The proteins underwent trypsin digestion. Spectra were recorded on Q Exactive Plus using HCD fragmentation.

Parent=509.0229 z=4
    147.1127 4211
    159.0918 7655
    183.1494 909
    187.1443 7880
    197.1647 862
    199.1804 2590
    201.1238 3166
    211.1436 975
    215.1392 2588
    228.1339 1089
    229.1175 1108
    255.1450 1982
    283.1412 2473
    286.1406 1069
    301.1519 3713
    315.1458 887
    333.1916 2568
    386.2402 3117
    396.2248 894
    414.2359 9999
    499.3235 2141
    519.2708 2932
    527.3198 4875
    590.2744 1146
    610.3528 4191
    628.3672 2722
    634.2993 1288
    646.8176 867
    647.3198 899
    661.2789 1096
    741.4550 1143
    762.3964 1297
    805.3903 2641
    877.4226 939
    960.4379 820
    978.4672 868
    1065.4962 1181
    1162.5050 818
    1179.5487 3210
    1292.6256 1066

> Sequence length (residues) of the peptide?
Its length is 17 residues.

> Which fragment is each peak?
- y(1), 147.1127
- y(2), 333.1916
- y(3), 519.2708
- y(4), 634.2993
- y(5), 762.3964
- y(6), 877.4226
- y(7), 978.4672
- y(8), 1065.4962
- y(9), 1179.5487
- y(9)^2+, 590.2744
- y(10), 1292.6256
- y(10)^2+, 646.8176
- b(3), 301.1519
- b(4), 414.2359
- b(5), 527.3198
- b(6), 628.3672
- b(7), 741.4550
- y(9)-17, 1162.5050
- b(3)-18, 283.1412
- b(4)-18, 396.2248
- b(6)-18, 610.3528
- a(4), 386.2402
- a(5), 499.3235
- internal-LT-28, 187.1443
- internal-DI-28, 201.1238
- internal-LT, 215.1392
- internal-LN, 228.1339
- internal-DI, 229.1175
- internal-GDI, 286.1406
- immonium W, 159.0918
- y(10)^2+ 13C, 647.3198

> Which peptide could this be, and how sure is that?
KGDILTLLNSTN[Deamidated]KDWWK
Chance of being right: 99%

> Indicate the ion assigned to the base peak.
m/z 414.2359 corresponds to b(4), i.e. the first 4 residues (KGDI), charge 1+.

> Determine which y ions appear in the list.
y1, y2, y3, y4, y5, y6, y7, y8, y9 and y10.

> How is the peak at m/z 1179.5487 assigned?
The signal at m/z 1179.5487 is annotated y(9): the last 9 residues (NSTNKDWWK), charge 1+.